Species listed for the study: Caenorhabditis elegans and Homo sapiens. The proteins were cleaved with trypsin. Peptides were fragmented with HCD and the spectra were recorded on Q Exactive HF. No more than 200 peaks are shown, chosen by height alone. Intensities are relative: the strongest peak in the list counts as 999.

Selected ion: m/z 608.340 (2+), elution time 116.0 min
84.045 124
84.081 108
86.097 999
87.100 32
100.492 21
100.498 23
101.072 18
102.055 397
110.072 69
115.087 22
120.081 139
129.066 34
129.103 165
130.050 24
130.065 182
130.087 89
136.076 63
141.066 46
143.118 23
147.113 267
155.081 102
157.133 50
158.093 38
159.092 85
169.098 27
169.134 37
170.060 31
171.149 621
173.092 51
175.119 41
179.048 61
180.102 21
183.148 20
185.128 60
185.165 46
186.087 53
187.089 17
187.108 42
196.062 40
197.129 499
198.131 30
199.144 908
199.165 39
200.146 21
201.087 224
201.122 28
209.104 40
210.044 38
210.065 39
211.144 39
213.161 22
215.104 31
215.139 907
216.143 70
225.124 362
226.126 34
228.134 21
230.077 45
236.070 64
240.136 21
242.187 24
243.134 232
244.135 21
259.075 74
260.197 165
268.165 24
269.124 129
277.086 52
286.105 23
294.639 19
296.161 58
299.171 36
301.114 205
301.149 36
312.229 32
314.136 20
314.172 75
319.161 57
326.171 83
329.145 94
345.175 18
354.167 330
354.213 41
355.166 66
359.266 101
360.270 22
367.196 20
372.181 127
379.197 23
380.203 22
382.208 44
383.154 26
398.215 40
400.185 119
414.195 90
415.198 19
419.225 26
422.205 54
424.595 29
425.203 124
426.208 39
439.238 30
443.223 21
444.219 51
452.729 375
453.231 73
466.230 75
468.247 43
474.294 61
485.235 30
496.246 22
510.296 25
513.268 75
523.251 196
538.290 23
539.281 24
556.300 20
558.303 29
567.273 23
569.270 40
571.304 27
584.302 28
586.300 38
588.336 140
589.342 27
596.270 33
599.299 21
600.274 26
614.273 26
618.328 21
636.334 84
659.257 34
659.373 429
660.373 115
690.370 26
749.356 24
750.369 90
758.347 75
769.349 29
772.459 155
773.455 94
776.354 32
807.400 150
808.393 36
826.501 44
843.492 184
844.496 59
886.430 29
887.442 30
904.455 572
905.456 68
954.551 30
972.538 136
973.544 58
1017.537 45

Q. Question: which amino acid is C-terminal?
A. K, lysine.

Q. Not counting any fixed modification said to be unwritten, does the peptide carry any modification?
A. No, none.

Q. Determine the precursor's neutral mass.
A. The value is 1214.665 Da, the product of (m/z − 1.00728) and 2.

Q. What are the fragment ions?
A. y(1) +K (147.113) | y(3) +GD (319.161) | y(4) +F (466.230) | y(5) +G (523.251) | y(6) +L (636.334) | y(8) +GN (807.400) | y(9) +P (904.455) | y(9) 2+ (452.729) | y(10) +I (1017.537) | b(2) +VV (199.144) | b(3) +I (312.229) | y(1)-H2O (129.103) | y(1)-NH3 (130.087) | y(3)-H2O (301.149) | y(6)-H2O (618.328) | y(9)-NH3 2+ (444.219) | a(2) (171.149) | internal IPG (268.165) | internal PGN (269.124) | internal IPGN (382.208) | internal PGNLGF (586.300) | Imm-K-NH3 (84.081) | Imm-L/I (86.097) | Imm-F (120.081) | Imm-L/I isotope (87.100) | b(2) isotope (200.146) | y(9) 2+ isotope (453.231) | y(9) isotope (905.456)

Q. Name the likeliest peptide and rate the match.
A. VVIPGNLGFGDK
How sure: very high, 99%
Likely also present: ELEALANDVLK (2+), giving b(2) (243.134) | y(2) (260.197) | y(3) (359.266) | y(4) (474.294) | b(5) (556.300) | y(5) (588.336) | y(6) (659.373) | y(7) (772.459) | y(8) (843.492) | y(9) (972.538)